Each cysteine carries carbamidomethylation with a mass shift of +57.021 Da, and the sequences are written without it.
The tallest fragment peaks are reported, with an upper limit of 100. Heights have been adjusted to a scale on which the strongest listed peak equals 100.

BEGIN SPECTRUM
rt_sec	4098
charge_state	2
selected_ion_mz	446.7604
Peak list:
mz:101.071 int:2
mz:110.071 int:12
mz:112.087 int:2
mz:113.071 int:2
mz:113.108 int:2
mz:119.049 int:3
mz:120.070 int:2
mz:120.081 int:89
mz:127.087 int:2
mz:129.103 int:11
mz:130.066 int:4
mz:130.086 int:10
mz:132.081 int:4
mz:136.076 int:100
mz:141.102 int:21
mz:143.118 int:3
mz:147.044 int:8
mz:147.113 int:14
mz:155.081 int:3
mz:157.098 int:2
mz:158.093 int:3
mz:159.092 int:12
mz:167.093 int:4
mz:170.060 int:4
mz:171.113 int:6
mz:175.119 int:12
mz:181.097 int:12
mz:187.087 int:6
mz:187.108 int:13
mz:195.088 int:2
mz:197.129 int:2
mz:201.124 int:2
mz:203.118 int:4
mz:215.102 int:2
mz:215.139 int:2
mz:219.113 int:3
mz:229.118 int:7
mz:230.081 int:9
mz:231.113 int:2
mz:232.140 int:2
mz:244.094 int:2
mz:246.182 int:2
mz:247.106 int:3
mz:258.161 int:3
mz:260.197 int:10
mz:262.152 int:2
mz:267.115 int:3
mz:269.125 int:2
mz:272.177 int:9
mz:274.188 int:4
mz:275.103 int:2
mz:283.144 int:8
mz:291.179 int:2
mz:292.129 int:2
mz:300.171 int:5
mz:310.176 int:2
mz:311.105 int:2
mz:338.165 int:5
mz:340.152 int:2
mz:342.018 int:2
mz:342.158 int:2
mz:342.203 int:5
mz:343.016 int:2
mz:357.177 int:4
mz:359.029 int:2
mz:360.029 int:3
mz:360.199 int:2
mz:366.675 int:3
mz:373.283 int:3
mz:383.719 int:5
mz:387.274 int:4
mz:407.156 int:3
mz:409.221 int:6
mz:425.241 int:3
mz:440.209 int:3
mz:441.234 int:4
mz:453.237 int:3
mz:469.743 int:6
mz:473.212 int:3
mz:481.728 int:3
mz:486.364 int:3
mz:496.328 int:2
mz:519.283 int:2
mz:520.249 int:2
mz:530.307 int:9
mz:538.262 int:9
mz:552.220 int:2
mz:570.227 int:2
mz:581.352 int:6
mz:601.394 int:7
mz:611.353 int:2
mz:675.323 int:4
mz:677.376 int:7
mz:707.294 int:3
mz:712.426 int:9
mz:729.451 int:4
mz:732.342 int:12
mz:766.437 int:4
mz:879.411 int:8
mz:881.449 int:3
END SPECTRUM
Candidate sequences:
1) YQDLLLK: 99%
Mods: none
Chemical formula: C42H69N9O12
Error: -0.4 ppm
Explained intensity: 30%
Bonds covered: 6 of 6
Protein match: TOG domain-containing protein (A0A8R2C6M2)
Residues: 1707-1713
Neutral mass: 891.506 Da
Residues the ladder does not order: none
Fragment assignments: 147.113 -> y_1+; 260.197 -> y_2+; 373.283 -> y_3+; 486.364 -> y_4+; 601.394 -> y_5+; 729.451 -> y_6+; 292.129 -> b_2+; 407.156 -> b_3+; 129.103 -> y_1-H2O+; 130.086 -> y_1-NH3+; 712.426 -> y_6-NH3+; 275.103 -> b_2-NH3+; 342.203 -> internal DLL; 357.177 -> internal QDL; 101.071 -> imm(Q); 136.076 -> imm(Y)

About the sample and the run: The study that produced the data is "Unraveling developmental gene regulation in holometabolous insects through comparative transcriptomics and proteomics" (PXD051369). Derived from Bombyx mori. The peptides result from digestion with trypsin. Spectra from Orbitrap Exploris 480, fragmentation method HCD.